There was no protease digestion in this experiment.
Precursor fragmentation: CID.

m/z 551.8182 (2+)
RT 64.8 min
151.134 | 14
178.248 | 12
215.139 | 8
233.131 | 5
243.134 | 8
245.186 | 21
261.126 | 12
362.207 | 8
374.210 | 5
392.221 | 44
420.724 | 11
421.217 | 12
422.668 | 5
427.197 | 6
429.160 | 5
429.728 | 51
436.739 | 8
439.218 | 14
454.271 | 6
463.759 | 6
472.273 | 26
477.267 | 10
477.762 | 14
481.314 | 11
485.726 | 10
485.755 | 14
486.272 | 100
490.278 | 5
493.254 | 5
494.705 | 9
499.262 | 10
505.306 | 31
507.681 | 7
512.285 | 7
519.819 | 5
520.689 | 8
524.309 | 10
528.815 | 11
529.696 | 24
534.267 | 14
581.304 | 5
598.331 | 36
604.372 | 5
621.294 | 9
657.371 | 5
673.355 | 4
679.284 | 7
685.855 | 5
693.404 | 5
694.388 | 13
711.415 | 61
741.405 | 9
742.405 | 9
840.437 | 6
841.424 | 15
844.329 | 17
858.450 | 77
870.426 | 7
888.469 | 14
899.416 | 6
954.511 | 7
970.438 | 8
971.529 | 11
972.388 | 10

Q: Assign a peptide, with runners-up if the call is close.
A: {"QRDVVIM(+15.99)LL": 0.99}

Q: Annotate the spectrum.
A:
y2+ 245.186
y3+ 392.221
y4+ 505.306
y5+ 604.372
b4+ 499.262
b5+ 598.331
b6+ 711.415
b7+ 858.450
b7++ 429.728
b8+ 971.529
b8++ 486.272
y3-H2O+ 374.210
b5-NH3+ 581.304
b6-H2O+ 693.404
b6-NH3+ 694.388
b7-H2O+ 840.437
b7-NH3+ 841.424
b7-H2O++ 420.724
b7-NH3++ 421.217
b8-NH3+ 954.511
b8-H2O++ 477.267
b8-NH3++ 477.762
precursor-CH4SO++ 519.819
int IM(+15.99)-CO 233.131
int IM(+15.99) 261.126

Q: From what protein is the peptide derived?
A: Ras-related protein Rab-37 (RAB37, Q96AX2), residues 133 to 141.